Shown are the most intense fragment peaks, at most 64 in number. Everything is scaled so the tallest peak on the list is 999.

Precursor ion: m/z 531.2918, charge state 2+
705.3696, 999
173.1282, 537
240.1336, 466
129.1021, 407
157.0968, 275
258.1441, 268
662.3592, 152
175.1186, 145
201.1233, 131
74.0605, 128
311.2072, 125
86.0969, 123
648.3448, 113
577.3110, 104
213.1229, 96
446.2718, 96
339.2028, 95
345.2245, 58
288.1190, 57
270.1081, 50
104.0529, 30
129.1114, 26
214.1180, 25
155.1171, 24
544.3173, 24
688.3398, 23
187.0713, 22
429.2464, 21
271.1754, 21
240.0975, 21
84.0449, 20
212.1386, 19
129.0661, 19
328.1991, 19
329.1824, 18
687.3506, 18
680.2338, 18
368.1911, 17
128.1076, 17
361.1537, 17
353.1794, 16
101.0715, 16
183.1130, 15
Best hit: GVTVGAMTGLR (prob. 99%)
Mods: none
Chemical formula: C44H80N14O14S
Calculated monoisotopic mass: 1060.5699 Da
Error: -0.8 ppm
Measured neutral mass: 1060.569 Da
Ions assigned:
74.0605 immonium T
86.0969 immonium L/I
101.0715 GA-CO internal
104.0529 immonium M
129.0661 GA internal
129.1021 a2
157.0968 b2
173.1282 VT-CO internal
175.1186 y1
183.1130 VT-H2O internal
201.1233 VT internal
240.1336 b3-H2O
258.1441 b3
271.1754 y2-NH3
328.1991 y3-NH3
329.1824 TVGA internal
339.2028 b4-H2O
345.2245 y3
361.1537 GAMT internal
429.2464 y4-NH3
446.2718 y4
577.3110 y5
648.3448 y6
688.3398 y7-NH3
705.3696 y7

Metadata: Proteins were proteolysed with trypsin. The data come from Q Exactive.